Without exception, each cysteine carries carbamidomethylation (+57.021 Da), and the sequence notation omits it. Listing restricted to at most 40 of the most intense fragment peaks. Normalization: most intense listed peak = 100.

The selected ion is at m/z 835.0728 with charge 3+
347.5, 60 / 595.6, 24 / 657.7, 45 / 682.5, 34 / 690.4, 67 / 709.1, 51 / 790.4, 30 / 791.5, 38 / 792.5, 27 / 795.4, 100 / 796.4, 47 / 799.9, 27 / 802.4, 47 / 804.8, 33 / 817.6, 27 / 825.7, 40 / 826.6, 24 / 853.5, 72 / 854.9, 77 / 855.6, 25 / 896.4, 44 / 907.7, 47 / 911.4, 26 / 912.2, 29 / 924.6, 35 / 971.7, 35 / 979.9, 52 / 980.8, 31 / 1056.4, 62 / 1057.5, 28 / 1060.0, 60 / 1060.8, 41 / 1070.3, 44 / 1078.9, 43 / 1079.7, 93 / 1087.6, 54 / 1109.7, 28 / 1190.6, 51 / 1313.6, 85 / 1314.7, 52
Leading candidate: VGEVCHITCK[Label:13C(6)]PEYAYGAAGSPPK[Label:13C(6)] [0.99]
Theoretical neutral mass: 2502.2074 Da
Precursor mass error: -4.3 ppm
Intensity explained: 74%
Backbone bonds with an ion: 15 of 22
Protein: Peptidyl-prolyl cis-trans isomerase FKBP4 (Fkbp4, P30416)
Organism: Mus musculus
Observed mass: 2502.197 Da
Residues the ladder does not order: G2-E3, P11-E12, G16-A17, A18-S20, P21-K23
Interpreted peaks: 595.6 [b10^2], 657.7 [y13^2], 690.4 [y8], 709.1 [b12^2], 790.4 [b13^2], 795.4 [b7], 796.4 [b7 13C], 802.4 [y22^3], 804.8 [y15^2], 817.6 [b14-17^2], 825.7 [b14^2], 853.5 [y9], 854.9 [y16^2], 896.4 [b8], 907.7 [b15^2], 911.4 [y17^2], 924.6 [y10], 971.7 [b17^2], 979.9 [y18^2], 1056.4 [b9], 1057.5 [b9 13C], 1060.0 [y19^2], 1078.9 [b20^2], 1087.6 [y11], 1109.7 [y20^2], 1190.6 [b10], 1313.6 [y13], 1314.7 [y13 13C]

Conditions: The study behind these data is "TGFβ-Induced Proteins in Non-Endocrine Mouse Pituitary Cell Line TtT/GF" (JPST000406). Source species: Mus musculus. Sample conditions: strain: TtT/GF; material: cultured cells; silac mix: vehicle (light) and TGFβ (heavy); fraction: fraction 15. Proteins were subjected to digestion with trypsin. The mass spectrometer was LTQ Orbitrap. Fragments were measured at unit resolution, so match them within 0.5 m/z.